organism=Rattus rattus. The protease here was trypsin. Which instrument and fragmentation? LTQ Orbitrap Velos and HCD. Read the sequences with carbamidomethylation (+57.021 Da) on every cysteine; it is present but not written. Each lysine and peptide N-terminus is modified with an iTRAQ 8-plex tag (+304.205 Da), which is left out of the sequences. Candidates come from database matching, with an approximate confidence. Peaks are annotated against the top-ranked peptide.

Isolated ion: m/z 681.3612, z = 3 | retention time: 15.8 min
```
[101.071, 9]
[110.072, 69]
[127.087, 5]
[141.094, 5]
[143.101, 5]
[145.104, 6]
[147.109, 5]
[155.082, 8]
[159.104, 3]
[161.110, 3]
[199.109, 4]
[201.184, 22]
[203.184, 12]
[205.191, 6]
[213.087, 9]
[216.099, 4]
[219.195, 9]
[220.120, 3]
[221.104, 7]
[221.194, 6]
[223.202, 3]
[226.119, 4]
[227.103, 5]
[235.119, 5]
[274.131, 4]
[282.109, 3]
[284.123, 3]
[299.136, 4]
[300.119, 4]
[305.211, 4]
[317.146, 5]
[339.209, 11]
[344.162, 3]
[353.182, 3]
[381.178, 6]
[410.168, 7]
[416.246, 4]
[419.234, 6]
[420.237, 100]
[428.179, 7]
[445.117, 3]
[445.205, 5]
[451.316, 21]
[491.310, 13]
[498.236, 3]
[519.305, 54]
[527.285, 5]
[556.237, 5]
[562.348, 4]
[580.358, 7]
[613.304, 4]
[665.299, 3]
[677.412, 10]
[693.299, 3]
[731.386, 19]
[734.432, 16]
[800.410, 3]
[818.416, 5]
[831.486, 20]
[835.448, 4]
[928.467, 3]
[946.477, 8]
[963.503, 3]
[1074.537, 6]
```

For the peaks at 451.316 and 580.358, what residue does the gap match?
The difference is 129.042, which corresponds to glutamate (E), residue mass 129.043.

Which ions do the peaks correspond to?
451.316 (y1); 580.358 (y2); 677.412 (y3); 339.209 (y3^2); 734.432 (y4); 831.486 (y5); 416.246 (y5^2); 420.237 (b1); 519.305 (b2); 731.386 (b4); 818.416 (b5); 946.477 (b6); 1074.537 (b7); 562.348 (y2-18); 800.410 (b5-18); 928.467 (b6-18); 491.310 (a2); 127.087 (internal-PG-28); 155.082 (internal-PG); 199.109 (internal-PE-28); 213.087 (internal-PD); 216.099 (internal-SQ); 227.103 (internal-PE); 235.119 (internal-HP); 282.109 (internal-PDS-18); 284.123 (internal-GPE); 300.119 (internal-PDS); 381.178 (internal-PGPE); 428.179 (internal-PDSQ); 556.237 (internal-PDSQQ); 693.299 (internal-PDSQQH); 101.071 (imm Q); 110.072 (imm H); 305.211 (tag ion)

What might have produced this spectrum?
* DVPDSQQHPGPEK - 99%

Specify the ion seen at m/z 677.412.
For m/z 677.412, the assignment is y3: the last 3 residues (PEK), charge 1+.

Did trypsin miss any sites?
Count: 0.